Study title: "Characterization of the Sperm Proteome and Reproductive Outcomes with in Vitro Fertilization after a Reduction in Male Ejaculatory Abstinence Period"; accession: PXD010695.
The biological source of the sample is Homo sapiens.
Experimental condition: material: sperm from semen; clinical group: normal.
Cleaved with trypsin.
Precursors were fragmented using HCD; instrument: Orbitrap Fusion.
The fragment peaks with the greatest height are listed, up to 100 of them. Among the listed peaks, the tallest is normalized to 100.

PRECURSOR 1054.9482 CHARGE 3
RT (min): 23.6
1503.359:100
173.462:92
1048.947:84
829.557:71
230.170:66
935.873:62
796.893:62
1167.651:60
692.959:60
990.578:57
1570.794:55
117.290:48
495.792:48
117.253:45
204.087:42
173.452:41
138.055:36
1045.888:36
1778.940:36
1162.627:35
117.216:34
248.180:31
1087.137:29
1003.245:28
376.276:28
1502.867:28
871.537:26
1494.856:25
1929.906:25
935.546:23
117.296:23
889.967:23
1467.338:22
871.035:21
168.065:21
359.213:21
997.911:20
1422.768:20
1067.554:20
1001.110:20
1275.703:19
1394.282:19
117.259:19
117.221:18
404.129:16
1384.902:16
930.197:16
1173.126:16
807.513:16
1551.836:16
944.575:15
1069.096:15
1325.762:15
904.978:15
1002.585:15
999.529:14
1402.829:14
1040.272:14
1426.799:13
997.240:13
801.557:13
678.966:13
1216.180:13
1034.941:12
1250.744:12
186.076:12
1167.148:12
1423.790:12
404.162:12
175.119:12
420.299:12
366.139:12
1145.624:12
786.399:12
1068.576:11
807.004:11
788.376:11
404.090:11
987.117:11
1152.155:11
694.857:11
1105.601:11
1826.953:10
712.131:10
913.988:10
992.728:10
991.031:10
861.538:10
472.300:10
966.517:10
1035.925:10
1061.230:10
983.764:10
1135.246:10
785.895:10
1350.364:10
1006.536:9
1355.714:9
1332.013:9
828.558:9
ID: [TMT6plex]-ELK[TMT6plex]PTK[TMT6plex]PMQFLGDEETVRK[TMT6plex] (99%)
Formula: C131[13C]16H244N30[15N]4O39S
Calculated mass: 3161.8294 Da
Protein: Phosphoglycerate mutase 2 (PGAM2, P15259)
Position in protein: 223-241
Neutral mass: 3161.823 Da
Peak labels: 230.170 = cleaved tag, 359.213 = b1, 376.276 = y1, 472.300 = b2, 495.792 = y6(2+), 692.959 = b6(2+), 801.557 = a3, 807.004 = b8(2+), 829.557 = b3, 861.538 = y5, 871.035 = b9(2+), 871.537 = b9(2+) iso1, 889.967 = y13(2+), 935.546 = y18(3+), 935.873 = y18(3+) iso1, 944.575 = b10(2+), 990.578 = y6, 1001.110 = b11(2+), 1048.947 = prec-18(3+), 1087.137 = b13(2+), 1105.601 = y7, 1162.627 = y8, 1167.651 = y16(2+), 1216.180 = b15(2+), 1275.703 = y9, 1384.902 = b6, 1394.282 = b18(2+), 1402.829 = y18(2+), 1422.768 = y10, 1778.940 = y13